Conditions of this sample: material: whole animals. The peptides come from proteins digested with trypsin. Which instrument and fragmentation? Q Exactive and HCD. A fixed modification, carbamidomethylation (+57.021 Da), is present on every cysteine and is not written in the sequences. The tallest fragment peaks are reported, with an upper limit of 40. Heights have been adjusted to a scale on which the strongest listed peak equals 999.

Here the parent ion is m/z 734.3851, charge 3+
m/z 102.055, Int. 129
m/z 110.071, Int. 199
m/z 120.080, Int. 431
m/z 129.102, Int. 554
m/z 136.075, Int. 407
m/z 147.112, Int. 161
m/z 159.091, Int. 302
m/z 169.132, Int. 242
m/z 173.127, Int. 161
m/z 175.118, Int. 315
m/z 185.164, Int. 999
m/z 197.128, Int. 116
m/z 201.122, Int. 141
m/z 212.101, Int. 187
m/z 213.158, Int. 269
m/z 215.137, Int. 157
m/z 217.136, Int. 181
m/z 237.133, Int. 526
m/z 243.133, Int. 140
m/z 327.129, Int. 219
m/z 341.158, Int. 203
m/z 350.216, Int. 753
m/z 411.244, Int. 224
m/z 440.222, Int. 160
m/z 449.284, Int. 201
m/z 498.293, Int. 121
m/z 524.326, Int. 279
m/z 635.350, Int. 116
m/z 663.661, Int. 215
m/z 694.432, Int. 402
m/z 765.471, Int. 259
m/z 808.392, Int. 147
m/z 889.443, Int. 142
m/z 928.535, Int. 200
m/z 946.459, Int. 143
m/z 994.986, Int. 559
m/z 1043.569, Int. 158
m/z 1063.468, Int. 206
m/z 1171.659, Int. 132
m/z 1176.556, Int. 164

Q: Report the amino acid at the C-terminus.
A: Arginine, symbol R.

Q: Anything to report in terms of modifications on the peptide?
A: No, none to report.

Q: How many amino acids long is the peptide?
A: The peptide has 19 residues.

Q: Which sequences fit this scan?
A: VIPNDQTFDKDYAGILHVR, firm, 99%

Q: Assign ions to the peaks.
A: a(2) (185.16), internal-LHV (350.22), y(17)++ (994.99), internal-HV (237.13), Imm-F (120.08), Imm-Y (136.08), y(6) (694.43), y(1) (175.12), y(4) (524.33), b(2) (213.16), y(7) (765.47), y(3) (411.24), internal-PND (327.13), y(17)+++ (663.66), y(8) (928.54), Imm-H (110.07), internal-PN (212.10), y(9) (1043.57), y(16)++ (946.46), y(15)++ (889.44), y(10) (1171.66)